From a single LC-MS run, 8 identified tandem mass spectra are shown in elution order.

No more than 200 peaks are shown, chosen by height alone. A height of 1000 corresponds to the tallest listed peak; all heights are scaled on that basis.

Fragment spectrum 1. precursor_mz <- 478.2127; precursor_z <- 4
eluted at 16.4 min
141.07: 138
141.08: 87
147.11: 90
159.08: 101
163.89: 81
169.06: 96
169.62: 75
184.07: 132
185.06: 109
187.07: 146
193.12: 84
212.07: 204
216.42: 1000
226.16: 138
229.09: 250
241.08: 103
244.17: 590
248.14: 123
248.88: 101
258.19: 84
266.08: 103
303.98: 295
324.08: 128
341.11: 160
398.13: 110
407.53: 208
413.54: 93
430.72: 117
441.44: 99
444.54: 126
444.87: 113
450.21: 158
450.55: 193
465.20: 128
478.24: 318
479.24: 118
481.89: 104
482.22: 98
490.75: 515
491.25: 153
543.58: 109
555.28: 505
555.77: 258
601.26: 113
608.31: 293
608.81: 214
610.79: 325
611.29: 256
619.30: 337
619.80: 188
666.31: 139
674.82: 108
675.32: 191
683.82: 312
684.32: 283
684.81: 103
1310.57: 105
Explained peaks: 147.11 (y1 +K) | 244.17 (y2 +P) | 248.14 (y4^2 +NH) | 490.75 (y8^2) | 555.28 (y9^2 +E) | 619.30 (y10^2 +Q) | 683.82 (y11^2 +E) | 229.09 (b2 +NN) | 226.16 (y2-H2O) | 610.79 (y10-NH3^2) | 674.82 (y11-H2O^2) | 675.32 (y11-NH3^2) | 212.07 (b2-NH3) | 341.11 (b3-NH3) | 398.13 (b4-NH3) | 159.08 (internal-EG-CO) | 169.06 (internal-EG-H2O) | 187.07 (internal-EG) | 555.77 (y9^2 isotope) | 611.29 (y10-NH3^2 isotope) | 619.80 (y10^2 isotope) | 684.32 (y11^2 isotope)
Putative IDs:
1. NNEGEEQEVRDDNHPK, 99%
Precursor error: +1.0 ppm
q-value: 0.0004

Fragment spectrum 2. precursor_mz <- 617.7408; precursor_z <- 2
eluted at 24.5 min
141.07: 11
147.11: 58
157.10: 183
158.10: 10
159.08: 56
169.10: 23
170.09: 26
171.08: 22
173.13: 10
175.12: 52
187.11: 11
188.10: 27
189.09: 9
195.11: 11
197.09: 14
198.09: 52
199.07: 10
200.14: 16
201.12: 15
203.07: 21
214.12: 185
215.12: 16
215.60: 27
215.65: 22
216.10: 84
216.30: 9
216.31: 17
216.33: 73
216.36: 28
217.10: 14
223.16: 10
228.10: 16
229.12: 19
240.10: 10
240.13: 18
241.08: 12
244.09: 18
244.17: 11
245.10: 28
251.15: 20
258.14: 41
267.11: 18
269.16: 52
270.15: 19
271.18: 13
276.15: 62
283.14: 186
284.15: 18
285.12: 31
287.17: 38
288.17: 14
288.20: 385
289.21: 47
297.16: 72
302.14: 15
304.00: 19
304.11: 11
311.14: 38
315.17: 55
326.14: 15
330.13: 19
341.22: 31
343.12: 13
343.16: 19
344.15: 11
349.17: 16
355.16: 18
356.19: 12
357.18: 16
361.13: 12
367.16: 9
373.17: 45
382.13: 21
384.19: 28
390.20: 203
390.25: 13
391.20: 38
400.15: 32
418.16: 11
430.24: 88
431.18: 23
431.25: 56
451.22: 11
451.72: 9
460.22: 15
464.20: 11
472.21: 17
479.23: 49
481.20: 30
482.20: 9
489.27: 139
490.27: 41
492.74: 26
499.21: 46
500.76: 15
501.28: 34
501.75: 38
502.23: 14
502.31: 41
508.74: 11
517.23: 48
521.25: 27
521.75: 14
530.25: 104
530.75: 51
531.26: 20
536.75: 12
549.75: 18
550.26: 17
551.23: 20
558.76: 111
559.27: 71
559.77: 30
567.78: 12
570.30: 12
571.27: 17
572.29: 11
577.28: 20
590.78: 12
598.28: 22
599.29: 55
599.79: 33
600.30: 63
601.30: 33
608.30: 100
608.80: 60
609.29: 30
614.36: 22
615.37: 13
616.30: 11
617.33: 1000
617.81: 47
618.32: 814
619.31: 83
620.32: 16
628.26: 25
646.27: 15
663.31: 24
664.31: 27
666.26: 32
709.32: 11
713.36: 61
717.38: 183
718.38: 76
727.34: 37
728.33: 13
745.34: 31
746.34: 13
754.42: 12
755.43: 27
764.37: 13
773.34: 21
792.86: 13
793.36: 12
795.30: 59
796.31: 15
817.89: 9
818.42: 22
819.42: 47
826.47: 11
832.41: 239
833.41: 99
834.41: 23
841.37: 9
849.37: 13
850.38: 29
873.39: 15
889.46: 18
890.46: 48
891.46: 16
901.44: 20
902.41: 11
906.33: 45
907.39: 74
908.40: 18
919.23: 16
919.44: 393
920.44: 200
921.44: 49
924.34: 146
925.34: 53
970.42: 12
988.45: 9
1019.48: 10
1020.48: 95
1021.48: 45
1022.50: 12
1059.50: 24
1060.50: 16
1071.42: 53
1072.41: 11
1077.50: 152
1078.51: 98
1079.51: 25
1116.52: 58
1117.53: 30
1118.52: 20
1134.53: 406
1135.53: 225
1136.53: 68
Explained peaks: 147.11 (y1 +K) | 349.17 (y3 +SD) | 464.20 (y4 +D) | 551.23 (y5 +S) | 666.26 (y6 +D) | 795.30 (y7 +E) | 924.34 (y8 +E) | 1071.42 (y9 +F) | 311.14 (b2 +YF) | 906.33 (y8-H2O) | 283.14 (a2) | 284.15 (a2 isotope) | 796.31 (y7 isotope) | 925.34 (y8 isotope) | 1072.41 (y9 isotope)
Putative IDs:
1. YFEEDSDSDK, 90%
Precursor error: -0.2 ppm
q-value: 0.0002
Probably co-isolated: VGGTSDVEVNEK/2 at m/z 617.30, with 157.10 (b2) | 214.12 (b3) | 276.15 (y2) | 315.17 (b4) | 390.20 (y3) | 489.27 (y4) | 517.23 (b6) | 616.30 (b7) | 717.38 (y6) | 745.34 (b8) | 832.41 (y7) | 919.44 (y8) | 1020.48 (y9) | 1077.50 (y10) | 1134.53 (y11)

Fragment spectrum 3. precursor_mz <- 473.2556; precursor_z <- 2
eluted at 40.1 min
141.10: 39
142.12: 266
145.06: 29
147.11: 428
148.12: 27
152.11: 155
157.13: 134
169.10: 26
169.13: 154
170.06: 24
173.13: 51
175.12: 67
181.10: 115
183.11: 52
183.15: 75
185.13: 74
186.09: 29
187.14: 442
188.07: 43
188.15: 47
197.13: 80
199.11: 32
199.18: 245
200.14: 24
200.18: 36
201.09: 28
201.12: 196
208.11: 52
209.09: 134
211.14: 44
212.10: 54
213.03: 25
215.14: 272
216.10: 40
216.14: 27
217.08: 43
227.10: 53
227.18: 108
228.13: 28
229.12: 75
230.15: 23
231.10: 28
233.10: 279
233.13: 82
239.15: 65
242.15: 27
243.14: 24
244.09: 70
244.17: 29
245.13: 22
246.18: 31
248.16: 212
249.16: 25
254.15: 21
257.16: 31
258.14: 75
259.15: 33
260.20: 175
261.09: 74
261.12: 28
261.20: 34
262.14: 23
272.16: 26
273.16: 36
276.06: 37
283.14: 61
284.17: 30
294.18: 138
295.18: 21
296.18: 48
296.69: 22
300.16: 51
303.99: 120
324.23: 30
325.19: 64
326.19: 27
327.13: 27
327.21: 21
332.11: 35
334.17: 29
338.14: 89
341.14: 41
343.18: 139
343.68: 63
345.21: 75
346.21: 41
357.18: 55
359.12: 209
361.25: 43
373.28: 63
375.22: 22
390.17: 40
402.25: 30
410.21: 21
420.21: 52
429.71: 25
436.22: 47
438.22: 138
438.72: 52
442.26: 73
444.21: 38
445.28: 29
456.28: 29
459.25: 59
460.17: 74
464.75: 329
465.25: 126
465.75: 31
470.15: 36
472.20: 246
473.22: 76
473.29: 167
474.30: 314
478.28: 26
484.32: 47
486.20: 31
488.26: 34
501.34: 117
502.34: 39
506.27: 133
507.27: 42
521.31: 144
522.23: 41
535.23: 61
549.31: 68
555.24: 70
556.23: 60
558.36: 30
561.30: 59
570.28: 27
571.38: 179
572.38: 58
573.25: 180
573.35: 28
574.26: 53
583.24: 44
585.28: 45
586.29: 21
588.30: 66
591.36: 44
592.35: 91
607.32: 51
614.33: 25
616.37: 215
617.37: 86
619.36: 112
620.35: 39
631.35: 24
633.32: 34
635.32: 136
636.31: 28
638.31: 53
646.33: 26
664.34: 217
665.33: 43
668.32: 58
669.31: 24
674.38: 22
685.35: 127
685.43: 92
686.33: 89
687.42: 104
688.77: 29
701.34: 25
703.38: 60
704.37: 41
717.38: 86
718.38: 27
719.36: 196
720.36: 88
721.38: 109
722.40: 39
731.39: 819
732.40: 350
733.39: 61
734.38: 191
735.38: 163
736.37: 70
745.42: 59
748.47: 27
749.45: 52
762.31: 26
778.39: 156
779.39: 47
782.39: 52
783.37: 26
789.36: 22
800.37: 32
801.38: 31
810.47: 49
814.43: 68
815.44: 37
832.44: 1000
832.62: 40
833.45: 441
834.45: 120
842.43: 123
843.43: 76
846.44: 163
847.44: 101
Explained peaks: 147.11 (y1 +K) | 260.20 (y2 +I) | 361.25 (y3 +T) | 620.35 (y5 +C(cam)V) | 846.44 (y7 +EP) | 229.12 (b2 +VE) | 486.20 (b4 +PC(cam)) | 686.33 (b6 +VT) | 201.12 (a2) | 464.75 (prec-NH3^2) | 148.12 (y1 isotope) | 261.20 (y2 isotope) | 465.25 (prec-NH3^2 isotope) | 465.75 (prec-NH3^2 2nd isotope) | 847.44 (y7 isotope)
Putative IDs:
1. VEPC(cam)VTIK, 90%
Precursor error: -3.7 ppm
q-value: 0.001
Probably co-isolated: LTDDQLIK/2 at m/z 473.27, with 215.14 (b2) | 373.28 (y3) | 501.34 (y4) | 573.25 (b5) | 616.37 (y5) | 731.39 (y6) | 832.44 (y7)

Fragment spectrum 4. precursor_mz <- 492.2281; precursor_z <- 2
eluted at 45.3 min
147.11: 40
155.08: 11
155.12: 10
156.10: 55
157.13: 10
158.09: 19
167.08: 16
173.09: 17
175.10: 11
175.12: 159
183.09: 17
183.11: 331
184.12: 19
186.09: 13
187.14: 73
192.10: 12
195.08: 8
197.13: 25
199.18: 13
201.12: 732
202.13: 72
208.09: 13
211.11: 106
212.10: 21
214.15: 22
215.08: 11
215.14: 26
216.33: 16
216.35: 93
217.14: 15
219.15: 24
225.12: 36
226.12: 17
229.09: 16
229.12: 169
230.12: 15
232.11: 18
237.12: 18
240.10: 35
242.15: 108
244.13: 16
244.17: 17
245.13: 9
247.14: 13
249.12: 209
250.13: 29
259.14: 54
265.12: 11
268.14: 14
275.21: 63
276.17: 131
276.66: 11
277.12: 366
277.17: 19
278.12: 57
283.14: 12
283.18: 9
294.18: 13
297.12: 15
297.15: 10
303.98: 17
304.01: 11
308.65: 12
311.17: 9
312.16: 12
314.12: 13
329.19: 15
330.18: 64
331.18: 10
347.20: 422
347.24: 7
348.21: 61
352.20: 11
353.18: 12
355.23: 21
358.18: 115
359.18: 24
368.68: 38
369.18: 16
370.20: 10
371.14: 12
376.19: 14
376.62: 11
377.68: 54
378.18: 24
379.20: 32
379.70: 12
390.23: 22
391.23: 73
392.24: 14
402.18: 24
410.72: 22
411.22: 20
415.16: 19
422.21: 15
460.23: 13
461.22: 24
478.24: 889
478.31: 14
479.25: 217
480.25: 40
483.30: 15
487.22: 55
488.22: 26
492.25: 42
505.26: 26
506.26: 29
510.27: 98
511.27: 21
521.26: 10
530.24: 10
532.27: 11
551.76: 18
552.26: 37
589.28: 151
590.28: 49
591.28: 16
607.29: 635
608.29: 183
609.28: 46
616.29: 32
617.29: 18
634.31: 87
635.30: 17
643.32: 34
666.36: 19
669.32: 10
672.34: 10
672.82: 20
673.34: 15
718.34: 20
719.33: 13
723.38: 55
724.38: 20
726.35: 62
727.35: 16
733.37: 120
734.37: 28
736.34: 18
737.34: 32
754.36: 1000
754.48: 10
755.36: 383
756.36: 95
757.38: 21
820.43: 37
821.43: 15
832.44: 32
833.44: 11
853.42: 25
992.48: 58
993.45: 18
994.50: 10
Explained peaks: 147.11 (y1 +K) | 294.18 (y2 +F) | 391.23 (y3 +P) | 506.26 (y4 +D) | 669.32 (y5 +Y) | 726.35 (y6 +G) | 240.10 (b2-H2O) | 297.12 (b3-H2O) | 392.24 (y3 isotope) | 727.35 (y6 isotope)
Putative IDs:
1. EQGYDPFK, 90%
Precursor error: +2.1 ppm
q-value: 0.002
Probably co-isolated: EVFEMATR/2 at m/z 491.74, with 175.12 (y1) | 229.12 (b2) | 276.17 (y2) | 347.20 (y3) | 376.19 (b3) | 478.24 (y4) | 607.29 (y5) | 754.36 (y6) | 853.42 (y7)

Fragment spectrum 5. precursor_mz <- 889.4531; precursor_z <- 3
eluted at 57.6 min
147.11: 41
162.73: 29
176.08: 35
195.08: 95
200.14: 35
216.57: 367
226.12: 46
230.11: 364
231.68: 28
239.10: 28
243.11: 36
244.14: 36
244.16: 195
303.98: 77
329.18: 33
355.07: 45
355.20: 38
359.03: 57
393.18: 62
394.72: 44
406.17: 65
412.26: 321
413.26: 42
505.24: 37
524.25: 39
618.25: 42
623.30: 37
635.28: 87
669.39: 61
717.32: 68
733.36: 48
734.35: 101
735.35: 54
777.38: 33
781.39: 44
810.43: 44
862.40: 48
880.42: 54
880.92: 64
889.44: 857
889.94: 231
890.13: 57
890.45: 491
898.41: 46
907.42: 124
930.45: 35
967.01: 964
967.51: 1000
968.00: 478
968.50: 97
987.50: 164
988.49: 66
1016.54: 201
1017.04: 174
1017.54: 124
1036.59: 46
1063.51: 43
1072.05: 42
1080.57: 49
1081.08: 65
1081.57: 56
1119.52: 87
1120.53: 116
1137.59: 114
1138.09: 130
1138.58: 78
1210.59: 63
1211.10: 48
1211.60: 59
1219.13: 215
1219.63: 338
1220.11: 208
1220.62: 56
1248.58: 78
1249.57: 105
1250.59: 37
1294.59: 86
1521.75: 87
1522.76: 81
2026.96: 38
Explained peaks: 147.11 (y1 +K) | 412.26 (y4 +PPA) | 810.43 (y15^2) | 967.01 (y18^2 +PSE) | 1016.54 (y19^2 +V) | 1080.57 (y20^2 +Q) | 1137.59 (y21^2 +N) | 1219.13 (y22^2 +Y) | 230.11 (b2 +TQ) | 393.18 (b3 +Y) | 635.28 (b5 +NQ) | 734.35 (b6 +V) | 200.14 (y2-H2O) | 1072.05 (y20-NH3^2) | 618.25 (b5-NH3) | 717.32 (b6-NH3) | 1119.52 (b20-NH3^2) | 226.12 (internal-PQ) | 243.11 (internal-NQ) | 406.17 (internal-QYN) | 413.26 (y4 isotope) | 735.35 (b6 isotope) | 967.51 (y18^2 isotope) | 968.00 (y18^2 2nd isotope) | 968.50 (y18^2 3rd isotope) | 1017.04 (y19^2 isotope) | 1017.54 (y19^2 2nd isotope) | 1081.08 (y20^2 isotope) | 1081.57 (y20^2 2nd isotope) | 1138.09 (y21^2 isotope) | 1138.58 (y21^2 2nd isotope) | 1219.63 (y22^2 isotope)
Putative IDs:
1. TQYNQVPSEDLERAPQSPTLPPAK, 90%
Precursor error: +1.0 ppm
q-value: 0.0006

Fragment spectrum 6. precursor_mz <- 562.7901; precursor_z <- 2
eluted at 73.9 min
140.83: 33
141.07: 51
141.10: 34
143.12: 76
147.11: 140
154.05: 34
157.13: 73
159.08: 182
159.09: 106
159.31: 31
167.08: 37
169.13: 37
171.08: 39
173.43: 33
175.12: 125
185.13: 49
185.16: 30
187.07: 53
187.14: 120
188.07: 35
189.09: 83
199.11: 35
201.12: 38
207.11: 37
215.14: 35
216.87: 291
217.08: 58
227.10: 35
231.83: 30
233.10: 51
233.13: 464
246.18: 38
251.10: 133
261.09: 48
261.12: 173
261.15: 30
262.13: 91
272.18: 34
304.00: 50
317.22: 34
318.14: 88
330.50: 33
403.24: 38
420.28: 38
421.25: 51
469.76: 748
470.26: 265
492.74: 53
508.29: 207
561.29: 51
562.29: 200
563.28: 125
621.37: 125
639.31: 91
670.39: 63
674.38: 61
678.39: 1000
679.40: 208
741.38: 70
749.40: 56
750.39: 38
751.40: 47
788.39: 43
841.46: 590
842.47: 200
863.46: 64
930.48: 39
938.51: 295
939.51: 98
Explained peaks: 175.12 (y1 +R) | 421.25 (y3 +FV) | 508.29 (y4 +S) | 621.37 (y5 +L) | 678.39 (y6 +G) | 841.46 (y7 +Y) | 938.51 (y8 +P) | 469.76 (y8^2) | 187.07 (b2 +DA) | 159.08 (a2) | 201.12 (internal-LS) | 233.13 (internal-PY-CO) | 261.12 (internal-PY) | 318.14 (internal-PYG) | 470.26 (y8^2 isotope) | 679.40 (y6 isotope) | 842.47 (y7 isotope) | 939.51 (y8 isotope)
Putative IDs:
1. DAPYGLSFVR, 99%
Precursor error: -0.5 ppm
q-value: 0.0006

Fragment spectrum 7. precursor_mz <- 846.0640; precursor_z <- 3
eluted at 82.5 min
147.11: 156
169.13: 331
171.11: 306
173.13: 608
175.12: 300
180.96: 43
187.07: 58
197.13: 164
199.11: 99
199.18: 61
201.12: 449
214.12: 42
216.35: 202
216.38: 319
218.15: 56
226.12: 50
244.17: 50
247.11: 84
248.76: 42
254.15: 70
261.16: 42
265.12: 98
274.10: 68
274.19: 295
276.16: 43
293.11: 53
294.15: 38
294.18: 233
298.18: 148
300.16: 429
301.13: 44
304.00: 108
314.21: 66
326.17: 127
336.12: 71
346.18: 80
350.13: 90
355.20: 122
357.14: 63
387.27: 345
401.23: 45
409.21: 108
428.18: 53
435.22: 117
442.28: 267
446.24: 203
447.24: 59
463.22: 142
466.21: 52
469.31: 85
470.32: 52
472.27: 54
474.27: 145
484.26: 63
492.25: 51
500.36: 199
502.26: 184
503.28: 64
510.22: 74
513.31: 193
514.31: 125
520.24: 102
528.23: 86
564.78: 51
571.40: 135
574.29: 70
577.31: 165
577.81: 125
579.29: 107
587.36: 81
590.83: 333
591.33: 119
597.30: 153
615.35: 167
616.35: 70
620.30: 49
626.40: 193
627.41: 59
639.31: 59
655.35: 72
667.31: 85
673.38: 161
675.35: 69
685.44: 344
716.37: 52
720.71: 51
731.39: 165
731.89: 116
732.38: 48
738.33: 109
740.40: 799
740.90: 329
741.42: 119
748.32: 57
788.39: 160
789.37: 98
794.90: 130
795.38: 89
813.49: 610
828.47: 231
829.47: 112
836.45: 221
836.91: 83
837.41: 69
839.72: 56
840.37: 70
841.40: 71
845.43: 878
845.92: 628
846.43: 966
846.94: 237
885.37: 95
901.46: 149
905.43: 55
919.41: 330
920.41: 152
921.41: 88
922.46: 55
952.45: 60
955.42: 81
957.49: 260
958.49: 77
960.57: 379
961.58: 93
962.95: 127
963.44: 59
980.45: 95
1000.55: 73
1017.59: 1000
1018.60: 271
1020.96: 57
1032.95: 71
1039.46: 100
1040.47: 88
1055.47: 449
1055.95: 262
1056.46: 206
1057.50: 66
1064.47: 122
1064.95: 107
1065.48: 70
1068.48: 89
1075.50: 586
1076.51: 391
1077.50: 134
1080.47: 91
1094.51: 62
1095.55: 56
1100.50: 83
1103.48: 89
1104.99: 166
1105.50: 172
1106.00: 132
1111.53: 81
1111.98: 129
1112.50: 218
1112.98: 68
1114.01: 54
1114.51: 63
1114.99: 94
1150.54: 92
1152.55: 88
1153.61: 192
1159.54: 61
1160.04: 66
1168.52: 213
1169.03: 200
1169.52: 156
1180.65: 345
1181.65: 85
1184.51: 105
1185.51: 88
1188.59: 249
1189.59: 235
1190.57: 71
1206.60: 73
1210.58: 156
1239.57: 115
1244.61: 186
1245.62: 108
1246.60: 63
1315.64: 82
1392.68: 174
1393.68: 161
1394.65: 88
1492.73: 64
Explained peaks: 147.11 (y1 +K) | 294.18 (y2 +F) | 409.21 (y3 +D) | 738.33 (y6 +DDV) | 885.37 (y7 +M(ox)) | 1055.47 (y9 +GL) | 528.23 (y9^2) | 1184.51 (y10 +E) | 1032.95 (y18^2) | 1068.48 (y19^2 +A) | 1111.98 (y20^2 +S) | 1168.52 (y21^2 +L) | 201.12 (b2 +TV) | 314.21 (b3 +L) | 472.27 (b5 +SA) | 1111.53 (b11) | 1239.57 (b12 +Q) | 620.30 (b12^2) | 1064.47 (b20^2) | 1103.48 (y20-NH3^2) | 1159.54 (y21-H2O^2) | 173.13 (a2) | 1160.04 (y21-H2O^2 isotope) | 1169.03 (y21^2 isotope) | 1185.51 (y10 isotope)
Putative IDs:
1. TVLSANADHMAQIEGLM(ox)DDVDFK, 99%
Precursor error: +3.2 ppm
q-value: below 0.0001
Probably co-isolated: TPVGFIGVGNMGNPMAK/2 at m/z 845.43, with 199.11 (b2) | 218.15 (y2) | 298.18 (b3) | 355.20 (b4) | 446.24 (y4) | 502.26 (b5) | 615.35 (b6) | 919.41 (y9) | 1075.50 (y11) | 1188.59 (y12) | 1244.61 (b13) | 1392.68 (y14)

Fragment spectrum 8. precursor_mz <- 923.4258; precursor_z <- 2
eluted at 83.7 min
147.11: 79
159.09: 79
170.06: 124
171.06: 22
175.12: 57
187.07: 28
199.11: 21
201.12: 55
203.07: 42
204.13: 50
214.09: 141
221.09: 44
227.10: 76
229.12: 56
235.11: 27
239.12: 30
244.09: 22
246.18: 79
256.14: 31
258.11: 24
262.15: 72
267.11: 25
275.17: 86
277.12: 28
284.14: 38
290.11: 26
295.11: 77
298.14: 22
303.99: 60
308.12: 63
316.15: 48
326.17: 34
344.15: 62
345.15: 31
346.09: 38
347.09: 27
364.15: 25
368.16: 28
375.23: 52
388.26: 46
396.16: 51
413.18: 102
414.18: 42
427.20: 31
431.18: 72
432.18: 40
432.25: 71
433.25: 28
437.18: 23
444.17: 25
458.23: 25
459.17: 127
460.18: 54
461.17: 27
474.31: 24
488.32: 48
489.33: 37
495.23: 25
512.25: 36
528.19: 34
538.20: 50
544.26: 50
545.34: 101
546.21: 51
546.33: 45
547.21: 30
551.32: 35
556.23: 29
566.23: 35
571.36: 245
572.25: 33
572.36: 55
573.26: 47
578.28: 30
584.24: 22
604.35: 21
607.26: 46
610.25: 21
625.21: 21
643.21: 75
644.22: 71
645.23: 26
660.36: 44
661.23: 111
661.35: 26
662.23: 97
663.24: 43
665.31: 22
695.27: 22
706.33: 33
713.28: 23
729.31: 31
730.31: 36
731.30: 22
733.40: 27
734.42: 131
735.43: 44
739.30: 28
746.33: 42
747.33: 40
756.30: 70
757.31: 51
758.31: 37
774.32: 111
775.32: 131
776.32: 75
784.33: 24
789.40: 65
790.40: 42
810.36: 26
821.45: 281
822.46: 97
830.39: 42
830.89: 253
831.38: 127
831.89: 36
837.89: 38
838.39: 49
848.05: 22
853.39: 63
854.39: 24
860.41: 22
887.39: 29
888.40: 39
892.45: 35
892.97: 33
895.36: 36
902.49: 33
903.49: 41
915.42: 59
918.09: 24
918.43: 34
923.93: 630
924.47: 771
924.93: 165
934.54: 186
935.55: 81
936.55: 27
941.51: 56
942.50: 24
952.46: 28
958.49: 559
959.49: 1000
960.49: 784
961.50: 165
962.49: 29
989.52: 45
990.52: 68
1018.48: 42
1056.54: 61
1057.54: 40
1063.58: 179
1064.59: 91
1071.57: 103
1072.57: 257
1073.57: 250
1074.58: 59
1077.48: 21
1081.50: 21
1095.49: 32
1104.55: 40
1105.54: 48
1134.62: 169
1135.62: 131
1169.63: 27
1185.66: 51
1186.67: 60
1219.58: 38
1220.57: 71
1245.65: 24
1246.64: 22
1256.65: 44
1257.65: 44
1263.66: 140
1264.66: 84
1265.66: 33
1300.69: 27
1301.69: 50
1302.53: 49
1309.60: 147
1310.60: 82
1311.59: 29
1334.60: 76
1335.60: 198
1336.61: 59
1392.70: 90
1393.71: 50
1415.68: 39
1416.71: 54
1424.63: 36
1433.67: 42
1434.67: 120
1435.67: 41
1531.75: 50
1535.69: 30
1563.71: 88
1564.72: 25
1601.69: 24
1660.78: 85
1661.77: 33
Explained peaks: 147.11 (y1 +K) | 246.18 (y2 +V) | 432.25 (y4 +GE) | 545.34 (y5 +L) | 660.36 (y6 +D) | 789.40 (y7 +E) | 902.49 (y8 +I) | 989.52 (y9 +S) | 1104.55 (y10 +D) | 1219.58 (y11 +D) | 1334.60 (y12 +D) | 1433.67 (y13 +V) | 830.39 (y15^2 +PE) | 284.14 (b2 +WP) | 413.18 (b3 +E) | 512.25 (b4 +V) | 544.26 (y10-NH3^2) | 1415.68 (y13-H2O) | 256.14 (a2) | 159.09 (immonium W) | 414.18 (b3 isotope) | 433.25 (y4 isotope) | 790.40 (y7 isotope)
Putative IDs:
1. WPEVDDDSIEDLGEVK, 90%
Precursor error: +2.9 ppm
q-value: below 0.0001

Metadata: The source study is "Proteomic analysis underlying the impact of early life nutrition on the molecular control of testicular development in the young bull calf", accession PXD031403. Taxon: Bos taurus. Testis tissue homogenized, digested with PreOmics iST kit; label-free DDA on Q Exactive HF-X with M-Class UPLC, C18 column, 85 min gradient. Recorded for this sample: material: testes parenchyma. The protease here was trypsin. Fragmentation mode: HCD.